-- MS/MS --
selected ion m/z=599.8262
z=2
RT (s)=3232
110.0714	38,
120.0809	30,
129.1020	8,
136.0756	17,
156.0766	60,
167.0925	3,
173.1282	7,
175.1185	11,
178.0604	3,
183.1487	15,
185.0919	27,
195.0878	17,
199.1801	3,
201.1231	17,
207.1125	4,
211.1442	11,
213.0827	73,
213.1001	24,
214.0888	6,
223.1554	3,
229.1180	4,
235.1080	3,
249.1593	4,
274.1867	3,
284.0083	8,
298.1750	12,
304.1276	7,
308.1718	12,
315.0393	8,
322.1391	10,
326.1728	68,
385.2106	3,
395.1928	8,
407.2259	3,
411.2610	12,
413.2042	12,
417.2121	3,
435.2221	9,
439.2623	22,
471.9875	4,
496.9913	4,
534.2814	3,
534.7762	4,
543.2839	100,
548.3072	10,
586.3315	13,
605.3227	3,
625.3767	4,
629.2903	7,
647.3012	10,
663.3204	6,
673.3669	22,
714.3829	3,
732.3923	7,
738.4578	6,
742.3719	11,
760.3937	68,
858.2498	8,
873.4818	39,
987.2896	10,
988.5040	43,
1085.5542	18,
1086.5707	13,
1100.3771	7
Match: IPDISSFLLGH
Posterior probability: 99%
Mods: none | Molecular formula: C56H87N13O16 | Monoisotopic mass: 1197.6394 Da | Bond coverage: 10 of 10 | Protein: Protein O-mannose kinase (POMK, Q9H5K3) | Position in protein: 285-295 | Observed mass: 1197.638 Da
Fragment assignments: 110.0714 = immonium H, 120.0809 = immonium F, 156.0766 = y1, 173.1282 = internal IS-CO, 183.1487 = a2, 195.0878 = y2-H2O, 201.1231 = internal IS, 207.1125 = internal SF-CO, 211.1442 = b2, 213.1001 = y2, 229.1180 = internal DI, 235.1080 = internal SF, 298.1750 = a3, 304.1276 = internal SSF-H2O, 308.1718 = y3-H2O, 322.1391 = internal SSF, 326.1728 = b3, 411.2610 = a4, 413.2042 = internal PDIS, 435.2221 = internal ISSF, 439.2623 = b4, 534.2814 = y10-H2O(2+), 543.2839 = y10(2+), 586.3315 = y5, 647.3012 = internal PDISSF, 673.3669 = y6, 732.3923 = a7, 742.3719 = b7-H2O, 760.3937 = b7, 873.4818 = b8, 988.5040 = y9, 1085.5542 = y10

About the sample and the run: Organism: Homo sapiens. For these spectra the fragmentation method was HCD.